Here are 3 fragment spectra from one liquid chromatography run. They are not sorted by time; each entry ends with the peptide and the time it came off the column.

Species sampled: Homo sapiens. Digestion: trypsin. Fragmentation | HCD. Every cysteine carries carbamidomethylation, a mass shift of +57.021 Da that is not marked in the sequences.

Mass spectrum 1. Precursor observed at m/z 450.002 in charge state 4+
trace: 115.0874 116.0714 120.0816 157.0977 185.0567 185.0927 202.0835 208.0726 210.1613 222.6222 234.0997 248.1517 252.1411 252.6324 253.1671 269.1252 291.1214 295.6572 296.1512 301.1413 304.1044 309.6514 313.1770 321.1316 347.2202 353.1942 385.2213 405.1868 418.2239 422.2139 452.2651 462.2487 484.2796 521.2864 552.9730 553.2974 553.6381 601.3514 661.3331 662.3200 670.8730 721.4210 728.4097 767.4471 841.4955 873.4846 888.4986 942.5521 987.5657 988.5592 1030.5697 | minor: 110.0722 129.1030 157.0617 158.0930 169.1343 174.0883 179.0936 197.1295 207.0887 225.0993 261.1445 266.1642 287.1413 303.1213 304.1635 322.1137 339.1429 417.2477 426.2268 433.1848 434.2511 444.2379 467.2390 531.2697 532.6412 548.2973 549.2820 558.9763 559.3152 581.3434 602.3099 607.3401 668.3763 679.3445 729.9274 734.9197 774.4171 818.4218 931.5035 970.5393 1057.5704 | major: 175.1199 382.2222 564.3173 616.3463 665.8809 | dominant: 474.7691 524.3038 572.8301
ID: NSHKVSPVLRDFLER [high, 99%]
Identified fragments:
m/z 572.83: y(9)²⁺
m/z 474.77: y(7)²⁺
m/z 524.30: y(8)²⁺
m/z 175.12: y(1)
m/z 564.32: y(4)
m/z 616.35: y(10)²⁺
m/z 665.88: y(11)²⁺
m/z 382.22: y(9)³⁺
m/z 729.93: y(12)²⁺
m/z 110.07: immonium H
m/z 225.10: SH internal
m/z 169.13: PV-CO internal
m/z 679.34: y(5)
m/z 581.34: PVLRD internal
m/z 304.16: y(2)
m/z 931.50: y(7)-NH3
m/z 417.25: y(3)
m/z 532.64: y(13)³⁺
m/z 607.34: y(10)-H2O²⁺
m/z 266.16: HK internal
m/z 197.13: PV internal
m/z 549.28: b(5)-NH3
m/z 174.09: a(2)
m/z 158.09: y(1)-NH3
m/z 339.14: b(3)
m/z 818.42: y(6)-NH3
m/z 322.11: b(3)-NH3
m/z 207.09: SH-H2O internal
m/z 467.24: b(4)
m/z 548.30: b(5)-H2O
m/z 321.13: b(3)-H2O
m/z 418.22: y(6)²⁺
m/z 662.32: y(5)-NH3
m/z 353.19: SHK internal
m/z 728.41: PVLRDF internal
m/z 661.33: y(5)-H2O
m/z 120.08: immonium F
m/z 157.10: SP-CO internal
m/z 452.27: SHKV internal
m/z 385.22: LRD internal
m/z 202.08: b(2)
m/z 1030.57: y(8)-NH3
m/z 185.06: b(2)-NH3
m/z 721.42: y(12)-NH3²⁺
m/z 185.09: SP internal
Retention time: 40.5 min

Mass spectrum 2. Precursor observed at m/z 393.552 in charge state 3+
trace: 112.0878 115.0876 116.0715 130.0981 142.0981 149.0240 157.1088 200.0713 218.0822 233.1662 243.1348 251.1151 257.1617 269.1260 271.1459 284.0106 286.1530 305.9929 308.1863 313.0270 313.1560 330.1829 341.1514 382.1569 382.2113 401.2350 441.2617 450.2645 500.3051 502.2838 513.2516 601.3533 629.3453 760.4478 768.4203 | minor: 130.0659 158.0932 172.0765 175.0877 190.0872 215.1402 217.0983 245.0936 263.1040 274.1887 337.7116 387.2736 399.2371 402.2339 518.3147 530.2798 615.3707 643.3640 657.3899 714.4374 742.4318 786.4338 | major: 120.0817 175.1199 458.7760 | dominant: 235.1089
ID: DFLERMLVR [high, 99%]
Identified fragments:
m/z 235.11: a(2)
m/z 120.08: immonium F
m/z 175.12: y(1)
m/z 458.78: y(7)²⁺
m/z 518.31: y(4)
m/z 402.23: y(6)²⁺
m/z 387.27: y(3)
m/z 274.19: y(2)
m/z 337.71: y(5)²⁺
m/z 158.09: y(1)-NH3
m/z 263.10: b(2)
m/z 657.39: y(5)-NH3
m/z 399.24: LER internal
m/z 786.43: y(6)-NH3
m/z 215.14: LE-CO internal
m/z 245.09: b(2)-H2O
m/z 530.28: LERM internal
m/z 243.13: LE internal
m/z 112.09: immonium R-NH3
m/z 257.16: y(2)-NH3
m/z 286.15: ER internal
m/z 500.31: y(4)-H2O
m/z 157.11: y(1)-H2O
m/z 450.26: y(7)-NH3²⁺
m/z 401.24: RML internal
Retention time: 50.6 min

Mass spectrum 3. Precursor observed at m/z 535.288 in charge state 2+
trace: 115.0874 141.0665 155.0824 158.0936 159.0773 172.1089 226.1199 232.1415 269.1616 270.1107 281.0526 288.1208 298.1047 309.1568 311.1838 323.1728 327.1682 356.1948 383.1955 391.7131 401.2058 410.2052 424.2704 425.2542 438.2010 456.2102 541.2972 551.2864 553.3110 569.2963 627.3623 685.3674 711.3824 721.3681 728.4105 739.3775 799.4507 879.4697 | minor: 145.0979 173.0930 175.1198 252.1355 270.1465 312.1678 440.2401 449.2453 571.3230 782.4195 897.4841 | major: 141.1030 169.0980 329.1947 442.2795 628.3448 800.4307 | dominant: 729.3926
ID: TAPATGQ[Deamidated]LPGR [high, 99%]
Identified fragments:
m/z 729.39: y(7)
m/z 628.34: y(6)
m/z 169.10: AP internal
m/z 442.28: y(4)
m/z 800.43: y(8)
m/z 329.19: y(3)
m/z 141.10: AP-CO internal
m/z 897.48: y(9)
m/z 440.24: y(9)-H2O²⁺
m/z 145.10: a(2)
m/z 270.15: b(3)
m/z 571.32: y(5)
m/z 312.17: y(3)-NH3
m/z 173.09: b(2)
m/z 782.42: y(8)-H2O
m/z 449.25: y(9)²⁺
m/z 252.14: b(3)-H2O
m/z 175.12: y(1)
m/z 711.38: y(7)-H2O
m/z 391.71: y(8)-H2O²⁺
m/z 270.11: TGQ[Deamidated]-H2O internal
m/z 456.21: PATGQ[Deamidated] internal
m/z 356.19: y(7)-H2O²⁺
m/z 288.12: TGQ[Deamidated] internal
m/z 569.30: PATGQ[Deamidated]L internal
m/z 232.14: y(2)
m/z 327.17: PATG internal
m/z 159.08: TG internal
m/z 155.08: b(2)-H2O
m/z 158.09: y(1)-NH3
m/z 424.27: y(4)-H2O
m/z 879.47: y(9)-H2O
m/z 425.25: y(4)-NH3
m/z 401.21: TGQ[Deamidated]L internal
m/z 323.17: b(4)-H2O
m/z 141.07: TG-H2O internal
m/z 311.18: y(3)-H2O
Retention time: 26.1 min